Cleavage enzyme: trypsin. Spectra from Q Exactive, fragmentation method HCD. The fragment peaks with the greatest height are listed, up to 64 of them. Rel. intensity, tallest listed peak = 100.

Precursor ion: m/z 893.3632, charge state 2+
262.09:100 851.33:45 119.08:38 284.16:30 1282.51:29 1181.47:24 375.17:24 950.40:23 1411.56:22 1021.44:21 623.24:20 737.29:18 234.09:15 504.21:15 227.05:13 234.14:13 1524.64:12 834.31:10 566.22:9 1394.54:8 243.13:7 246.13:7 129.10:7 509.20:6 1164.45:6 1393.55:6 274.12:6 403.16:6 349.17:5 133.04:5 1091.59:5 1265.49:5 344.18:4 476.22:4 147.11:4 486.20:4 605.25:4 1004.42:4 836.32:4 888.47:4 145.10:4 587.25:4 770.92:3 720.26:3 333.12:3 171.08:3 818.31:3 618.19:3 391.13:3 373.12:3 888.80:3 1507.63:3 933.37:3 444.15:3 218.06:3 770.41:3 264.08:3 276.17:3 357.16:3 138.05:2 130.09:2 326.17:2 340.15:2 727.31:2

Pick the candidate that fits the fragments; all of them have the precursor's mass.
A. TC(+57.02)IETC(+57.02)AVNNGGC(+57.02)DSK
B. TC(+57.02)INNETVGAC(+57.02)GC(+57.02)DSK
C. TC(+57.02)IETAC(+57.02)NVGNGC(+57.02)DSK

A (TC(+57.02)IETC(+57.02)AVNNGGC(+57.02)DSK). A count of matched b and y ions gives 18 for A, 9 for B and 16 for C.

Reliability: very high, 99%
What each peak is: y1-H2O = 129.10 | y1-NH3 = 130.09 | immonium C(cam) = 133.04 | y1 = 147.11 | int GC(+57.02) = 218.06 | a2 = 234.09 | y2 = 234.14 | int IE = 243.13 | int C(+57.02)I-CO = 246.13 | b2 = 262.09 | int C(+57.02)I = 274.12 | int IET-H2O = 326.17 | int TC(+57.02)A = 333.12 | int IET = 344.18 | y3 = 349.17 | b3-H2O = 357.16 | int ETC(+57.02)-H2O = 373.12 | b3 = 375.17 | int ETC(+57.02) = 391.13 | int C(+57.02)IE = 403.16 | a4 = 476.22 | b4-H2O = 486.20 | b4 = 504.21 | y4 = 509.20 | y5 = 566.22 | b5-H2O = 587.25 | y6 = 623.24 | y7-NH3 = 720.26 | y7 = 737.29 | b7-H2O = 818.31 | y8-NH3 = 834.31 | b7 = 836.32 | y8 = 851.33 | y9-NH3 = 933.37 | y9 = 950.40 | y10-NH3 = 1004.42 | y10 = 1021.44 | y11-NH3 = 1164.45 | y11 = 1181.47 | y12-NH3 = 1265.49 | y12 = 1282.51 | y13-H2O = 1393.55 | y13-NH3 = 1394.54 | y13 = 1411.56 | y14 = 1524.64